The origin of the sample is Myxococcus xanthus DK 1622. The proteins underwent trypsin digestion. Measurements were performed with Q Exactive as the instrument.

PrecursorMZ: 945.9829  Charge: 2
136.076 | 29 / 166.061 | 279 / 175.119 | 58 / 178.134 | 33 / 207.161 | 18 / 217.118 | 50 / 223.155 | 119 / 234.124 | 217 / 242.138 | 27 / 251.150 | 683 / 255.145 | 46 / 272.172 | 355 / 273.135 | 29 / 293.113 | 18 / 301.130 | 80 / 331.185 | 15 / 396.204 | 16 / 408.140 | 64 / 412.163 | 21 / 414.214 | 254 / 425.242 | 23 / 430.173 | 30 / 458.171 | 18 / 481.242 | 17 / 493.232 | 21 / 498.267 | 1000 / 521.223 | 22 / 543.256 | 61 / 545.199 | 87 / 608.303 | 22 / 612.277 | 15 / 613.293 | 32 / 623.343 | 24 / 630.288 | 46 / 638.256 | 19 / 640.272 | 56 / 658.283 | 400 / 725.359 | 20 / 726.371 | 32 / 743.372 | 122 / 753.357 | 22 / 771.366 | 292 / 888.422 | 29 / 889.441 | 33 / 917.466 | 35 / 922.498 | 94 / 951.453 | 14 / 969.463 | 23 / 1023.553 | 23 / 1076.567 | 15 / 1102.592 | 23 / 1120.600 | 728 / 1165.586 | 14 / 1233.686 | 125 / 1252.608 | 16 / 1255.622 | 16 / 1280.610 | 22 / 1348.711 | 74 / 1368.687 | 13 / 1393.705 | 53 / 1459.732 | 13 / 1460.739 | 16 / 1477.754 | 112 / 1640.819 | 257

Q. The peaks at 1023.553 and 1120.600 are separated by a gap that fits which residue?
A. The match is proline (P): gap 97.047, residue mass 97.053.

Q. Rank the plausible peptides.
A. IHYEDIPTPVLDPEPR [99%]

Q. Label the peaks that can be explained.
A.
mz,ion
136.076,immonium Y
175.119,y(1)
223.155,a(2)
251.150,b(2)
255.145,y(2)-NH3
272.172,y(2)
273.135,internal-HY-CO
293.113,internal-YE
301.130,internal-HY
396.204,b(3)-H2O
408.140,internal-YED
412.163,internal-HYE-H2O
414.214,b(3)
425.242,internal-PVLD
430.173,internal-HYE
481.242,y(4)-NH3
498.267,y(4)
521.223,internal-YEDI
543.256,b(4)
545.199,internal-HYED
613.293,y(5)
623.343,internal-PTPVLD
630.288,a(5)
640.272,b(5)-H2O
658.283,b(5)
726.371,y(6)
743.372,a(6)
753.357,b(6)-H2O
771.366,b(6)
889.441,y(15)++
922.498,y(8)
951.453,b(8)-H2O
969.463,b(8)
1023.553,y(9)
1102.592,y(10)-H2O
1120.600,y(10)
1165.586,b(10)
1233.686,y(11)
1348.711,y(12)
1393.705,b(12)
1459.732,y(13)-H2O
1460.739,y(13)-NH3
1477.754,y(13)
1640.819,y(14)

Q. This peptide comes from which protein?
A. succinate dehydrogenase (sdhA, Q1D6J1), residues 608 to 623.